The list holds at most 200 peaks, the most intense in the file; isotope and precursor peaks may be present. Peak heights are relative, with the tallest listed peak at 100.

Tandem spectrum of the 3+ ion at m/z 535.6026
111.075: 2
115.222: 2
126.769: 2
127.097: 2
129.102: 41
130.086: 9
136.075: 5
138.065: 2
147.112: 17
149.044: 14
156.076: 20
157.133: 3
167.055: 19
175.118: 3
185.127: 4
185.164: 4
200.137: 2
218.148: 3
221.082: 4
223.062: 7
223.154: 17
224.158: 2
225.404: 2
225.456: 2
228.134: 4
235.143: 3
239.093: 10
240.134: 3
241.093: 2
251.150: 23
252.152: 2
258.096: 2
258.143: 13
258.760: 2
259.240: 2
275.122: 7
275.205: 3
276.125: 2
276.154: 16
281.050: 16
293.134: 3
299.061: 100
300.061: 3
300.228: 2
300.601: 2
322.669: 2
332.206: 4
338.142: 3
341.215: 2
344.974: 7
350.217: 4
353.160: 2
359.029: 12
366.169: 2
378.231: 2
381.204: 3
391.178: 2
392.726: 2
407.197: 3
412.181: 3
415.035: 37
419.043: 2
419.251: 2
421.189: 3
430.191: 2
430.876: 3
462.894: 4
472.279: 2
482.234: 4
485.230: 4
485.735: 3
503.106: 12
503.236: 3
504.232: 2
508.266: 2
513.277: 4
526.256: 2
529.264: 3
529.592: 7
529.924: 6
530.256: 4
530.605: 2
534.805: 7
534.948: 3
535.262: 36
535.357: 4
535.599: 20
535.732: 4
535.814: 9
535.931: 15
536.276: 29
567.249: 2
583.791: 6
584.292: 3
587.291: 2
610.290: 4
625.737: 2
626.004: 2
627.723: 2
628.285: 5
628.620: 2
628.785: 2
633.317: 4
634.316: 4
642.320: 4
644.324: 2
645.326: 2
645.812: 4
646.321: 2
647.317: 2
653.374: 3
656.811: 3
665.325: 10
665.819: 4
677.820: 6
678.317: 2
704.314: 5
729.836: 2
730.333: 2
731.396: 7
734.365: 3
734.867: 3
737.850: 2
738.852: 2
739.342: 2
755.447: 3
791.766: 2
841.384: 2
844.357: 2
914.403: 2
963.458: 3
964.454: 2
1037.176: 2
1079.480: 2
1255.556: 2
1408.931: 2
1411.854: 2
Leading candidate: HLVYESDKNKDEK
Est. probability: 0.99
Modifications: none | Error: +1.1 ppm | Explained intensity: 32% | Bond coverage: 10 of 12 | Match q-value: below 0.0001 | Protein match: Reticulocalbin-1 (RCN1, Q15293) | Species: Homo sapiens | Order not shown by the fragments: S6-D7, N9-K10
Matched peaks: 129.102: y1-H2O | 130.086: y1-NH3 | 136.075: immonium Y | 147.112: y1 | 223.154: a2 | 224.158: a2 M+1 | 251.150: b2 | 252.152: b2 M+1 | 258.143: y2-H2O | 276.154: y2 | 332.206: b3-H2O | 350.217: b3 | 381.204: y6++ | 391.178: y3 | 482.234: y8++ | 513.277: b4 | 529.592: prec-H2O+++ | 529.924: prec-H2O+++ M+1 | 530.256: prec-H2O+++ M+2 | 535.599: prec+++ | 535.931: prec+++ M+1 | 628.285: y10++ | 628.785: y10++ M+1 | 633.317: y5 | 642.320: b5 | 656.811: b11-NH3++ | 665.325: b11++ | 677.820: y11++ | 678.317: y11++ M+1 | 729.836: b12++ | 730.333: b12++ M+1 | 734.365: y12++ | 734.867: y12++ M+1 | 963.458: y8 | 964.454: y8 M+1 | 1255.556: y10

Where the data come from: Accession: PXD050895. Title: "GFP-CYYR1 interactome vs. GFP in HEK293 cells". Sample from Homo sapiens. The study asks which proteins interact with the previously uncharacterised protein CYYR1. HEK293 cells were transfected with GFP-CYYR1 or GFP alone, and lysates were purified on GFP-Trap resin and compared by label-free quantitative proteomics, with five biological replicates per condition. The sample: strain: HEK293; material: cell lysate; extract: GFP-Trap affinity pull-down. Peptides were generated by digestion with trypsin. Measured on Q Exactive HF-X (HCD).